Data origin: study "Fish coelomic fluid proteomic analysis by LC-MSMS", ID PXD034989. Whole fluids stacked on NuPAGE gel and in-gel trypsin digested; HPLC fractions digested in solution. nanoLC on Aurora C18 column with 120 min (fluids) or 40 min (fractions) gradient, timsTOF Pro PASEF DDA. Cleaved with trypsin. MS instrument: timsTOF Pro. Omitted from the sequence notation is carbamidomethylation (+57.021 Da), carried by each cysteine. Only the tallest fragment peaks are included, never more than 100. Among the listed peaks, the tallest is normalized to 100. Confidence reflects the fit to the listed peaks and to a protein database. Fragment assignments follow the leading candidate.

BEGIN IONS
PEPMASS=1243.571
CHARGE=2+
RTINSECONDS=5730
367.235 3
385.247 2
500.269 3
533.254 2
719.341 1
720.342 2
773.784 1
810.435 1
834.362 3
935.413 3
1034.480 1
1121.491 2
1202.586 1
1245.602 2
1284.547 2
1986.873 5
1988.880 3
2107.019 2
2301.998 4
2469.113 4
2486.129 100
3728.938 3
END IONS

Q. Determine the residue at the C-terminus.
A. Lysine, i.e. K.

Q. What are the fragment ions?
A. {"533.254": "y5", "719.341": "y6 +W", "834.362": "y7 +D", "935.413": "y8 +T", "1121.491": "y9 +W", "1284.547": "y10 +Y", "1986.873": "y16", "2301.998": "y19 +TVD", "385.247": "b4", "500.269": "b5 +D", "810.435": "b8 +PVN", "1202.586": "b11 +NFM", "367.235": "b4-H2O", "2486.129": "parent"}

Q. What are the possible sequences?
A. AITVDPVNNFMYWTDWGEEAK
Certainty: 0.99